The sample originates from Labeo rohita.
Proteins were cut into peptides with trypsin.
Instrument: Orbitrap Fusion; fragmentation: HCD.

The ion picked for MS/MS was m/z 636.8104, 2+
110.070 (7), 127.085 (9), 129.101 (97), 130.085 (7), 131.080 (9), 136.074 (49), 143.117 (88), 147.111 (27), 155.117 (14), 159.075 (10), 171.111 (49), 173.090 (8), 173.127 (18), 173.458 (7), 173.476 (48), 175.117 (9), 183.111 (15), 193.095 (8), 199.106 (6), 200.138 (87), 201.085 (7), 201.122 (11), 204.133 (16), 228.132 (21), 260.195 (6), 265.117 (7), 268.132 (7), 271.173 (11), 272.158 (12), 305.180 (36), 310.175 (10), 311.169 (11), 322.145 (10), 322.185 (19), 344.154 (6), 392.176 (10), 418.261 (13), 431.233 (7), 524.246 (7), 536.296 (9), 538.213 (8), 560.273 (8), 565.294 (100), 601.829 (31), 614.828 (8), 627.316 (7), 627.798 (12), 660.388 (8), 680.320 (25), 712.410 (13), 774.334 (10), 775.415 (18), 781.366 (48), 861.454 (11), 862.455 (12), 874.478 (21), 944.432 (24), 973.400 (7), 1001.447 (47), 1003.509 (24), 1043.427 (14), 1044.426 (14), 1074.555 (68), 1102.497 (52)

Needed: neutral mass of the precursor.
1271.606 Da = 2 × (m/z − 1.00728).

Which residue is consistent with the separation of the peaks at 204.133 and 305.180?
With a residue mass of 101.048, threonine (T) matches the gap of 101.047.

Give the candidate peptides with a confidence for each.
1) AVTGYTDPYTGK | very high

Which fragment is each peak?
147.111 is y1, 204.133 is y2, 305.180 is y3, 565.294 is y5, 680.320 is y6, 781.366 is y7, 944.432 is y8, 1001.447 is y9, 1102.497 is y10, 171.111 is b2, 272.158 is b3, 129.101 is y1-H2O, 130.085 is y1-NH3, 311.169 is b4-H2O, 143.117 is a2, 627.798 is precursor-H2O++, 131.080 is internal TG-CO, 159.075 is internal TG, 173.127 is internal VT-CO, 183.111 is internal VT-H2O, 201.122 is internal VT, 265.117 is internal YT, 136.074 is imm. Y
Probable second peptide in the scan: AKAEVDEILGTK (2+, m/z 637.36): 200.138 is b2, 271.173 is b3, 418.261 is y4, 660.388 is y6, 775.415 is y7, 874.478 is y8, 1074.555 is y10